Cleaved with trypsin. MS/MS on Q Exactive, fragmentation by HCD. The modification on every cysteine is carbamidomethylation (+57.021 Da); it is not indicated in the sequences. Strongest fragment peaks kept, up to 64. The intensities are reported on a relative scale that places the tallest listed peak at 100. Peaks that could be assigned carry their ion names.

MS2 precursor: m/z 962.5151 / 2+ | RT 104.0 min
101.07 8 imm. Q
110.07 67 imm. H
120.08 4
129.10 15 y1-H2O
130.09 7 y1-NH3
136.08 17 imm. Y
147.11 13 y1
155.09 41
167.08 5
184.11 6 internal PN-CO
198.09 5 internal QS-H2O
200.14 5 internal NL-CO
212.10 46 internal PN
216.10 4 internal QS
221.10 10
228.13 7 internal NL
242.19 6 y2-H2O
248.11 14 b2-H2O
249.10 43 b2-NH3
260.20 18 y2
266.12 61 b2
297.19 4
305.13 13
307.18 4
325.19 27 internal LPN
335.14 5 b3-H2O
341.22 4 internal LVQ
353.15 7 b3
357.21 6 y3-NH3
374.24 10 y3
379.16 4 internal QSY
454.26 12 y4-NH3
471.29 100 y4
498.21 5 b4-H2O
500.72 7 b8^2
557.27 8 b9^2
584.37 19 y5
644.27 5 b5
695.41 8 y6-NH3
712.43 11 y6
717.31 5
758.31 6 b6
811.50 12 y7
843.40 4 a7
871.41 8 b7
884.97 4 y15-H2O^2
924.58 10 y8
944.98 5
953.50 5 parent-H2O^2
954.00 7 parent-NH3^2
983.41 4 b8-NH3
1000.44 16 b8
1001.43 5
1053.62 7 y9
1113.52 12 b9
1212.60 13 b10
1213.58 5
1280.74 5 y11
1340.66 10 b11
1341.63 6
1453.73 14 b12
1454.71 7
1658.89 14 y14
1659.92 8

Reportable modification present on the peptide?
Modifications to report: none.

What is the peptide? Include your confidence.
HQSYQNLELVQLPNLK
ID confidence: 99%